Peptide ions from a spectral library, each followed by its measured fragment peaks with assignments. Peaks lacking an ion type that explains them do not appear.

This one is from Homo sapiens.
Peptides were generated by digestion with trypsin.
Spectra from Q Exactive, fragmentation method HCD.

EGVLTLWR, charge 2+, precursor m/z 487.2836
72.082 757 immonium V, 84.045 90 immonium E-H2O, 86.097 999 immonium L/I, 102.056 138 a1, 169.063 64 b2-H2O, 175.121 169 y1, 187.073 189 b2, 187.147 47 int(LT-CO)
197.131 67 int(LT-H2O), 215.141 56 int(LT), 268.134 33 b3-H2O, 286.142 96 b3, 344.174 54 y2-NH3, 361.202 143 y2, 474.287 220 y3, 482.271 31 b5-H2O
575.337 540 y4, 670.405 33 y5-H2O, 688.421 355 y5
Estimated probability: 99%